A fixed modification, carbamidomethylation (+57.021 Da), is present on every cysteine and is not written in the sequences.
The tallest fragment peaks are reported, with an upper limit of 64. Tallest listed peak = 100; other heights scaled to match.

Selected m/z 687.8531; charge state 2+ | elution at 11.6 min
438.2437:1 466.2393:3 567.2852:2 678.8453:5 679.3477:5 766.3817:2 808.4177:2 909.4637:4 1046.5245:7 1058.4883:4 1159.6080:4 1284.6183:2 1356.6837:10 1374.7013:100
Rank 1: TNIHTQAYEVAK (99%)
Cleavages seen: 6 of 11; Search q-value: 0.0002; Protein match: Glutamate decarboxylase (Amuc_0372, B2UN99)
Ions assigned: [(438.2437, "a4"), (466.2393, "b4"), (567.2852, "b5"), (678.8453, "precursor-H2O²⁺"), (679.3477, "precursor-H2O²⁺ M+1"), (766.3817, "b7"), (808.4177, "y7"), (909.4637, "y8"), (1046.5245, "y9"), (1058.4883, "b9"), (1159.6080, "y10"), (1374.7013, "precursor")]

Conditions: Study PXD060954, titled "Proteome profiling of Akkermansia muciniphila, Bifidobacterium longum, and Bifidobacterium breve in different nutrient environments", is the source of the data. This one is from Akkermansia muciniphila ATCC BAA-835. Recorded for this sample: strain: ATCC BAA-835; treatment: monoculture; medium: BHI base medium; material: cell pellet; time: 24 h. Proteolytic enzyme: trypsin. The spectra were recorded on timsTOF Pro.